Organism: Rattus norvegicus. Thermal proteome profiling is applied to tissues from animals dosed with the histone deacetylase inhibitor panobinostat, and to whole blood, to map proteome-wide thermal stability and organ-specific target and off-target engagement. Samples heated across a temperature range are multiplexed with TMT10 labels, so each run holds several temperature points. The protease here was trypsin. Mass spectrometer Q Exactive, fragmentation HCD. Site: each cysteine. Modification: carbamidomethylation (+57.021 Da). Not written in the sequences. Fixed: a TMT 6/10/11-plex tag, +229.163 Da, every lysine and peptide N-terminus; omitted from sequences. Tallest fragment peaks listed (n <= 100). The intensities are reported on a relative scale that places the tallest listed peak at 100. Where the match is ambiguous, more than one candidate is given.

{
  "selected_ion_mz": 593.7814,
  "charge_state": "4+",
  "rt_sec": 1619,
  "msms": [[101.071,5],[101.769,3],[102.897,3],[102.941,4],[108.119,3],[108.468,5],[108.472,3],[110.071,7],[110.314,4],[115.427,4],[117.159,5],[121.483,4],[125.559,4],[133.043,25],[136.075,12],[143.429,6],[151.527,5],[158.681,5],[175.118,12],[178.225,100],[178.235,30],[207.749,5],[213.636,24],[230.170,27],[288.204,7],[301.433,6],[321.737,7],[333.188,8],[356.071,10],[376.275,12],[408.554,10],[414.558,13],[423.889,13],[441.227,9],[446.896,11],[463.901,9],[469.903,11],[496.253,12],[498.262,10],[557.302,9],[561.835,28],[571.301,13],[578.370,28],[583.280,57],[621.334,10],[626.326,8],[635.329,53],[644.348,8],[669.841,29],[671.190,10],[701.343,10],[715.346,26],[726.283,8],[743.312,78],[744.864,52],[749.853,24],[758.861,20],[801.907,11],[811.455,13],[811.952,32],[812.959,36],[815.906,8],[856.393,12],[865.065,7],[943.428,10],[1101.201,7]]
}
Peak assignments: 101.071 -> immonium Q, 110.071 -> immonium H, 133.043 -> immonium C(cam), 136.075 -> immonium Y, 175.118 -> y1, 230.170 -> whole tag, 333.188 -> y3, 423.889 -> b9 3+, 496.253 -> y4, 571.301 -> b8 2+, 583.280 -> y5, 626.326 -> b9-H2O 2+, 635.329 -> b9 2+, 715.346 -> b10 2+, 726.283 -> y6-NH3, 743.312 -> y6, 749.853 -> b11-H2O 2+, 758.861 -> b11 2+, 856.393 -> y7, 943.428 -> y8
Likeliest peptide: SHTGERPFQCSLCSYASR
Assignment confidence: near certain
Mods: only the fixed ones; Calculated monoisotopic mass: 2371.1000 Da; Error: -1.5 ppm; Intensity explained: 41%; Bonds covered: 9 of 17; Observed mass: 2371.096 Da; Order not fixed by the main ion series: S1-F8, A16-S17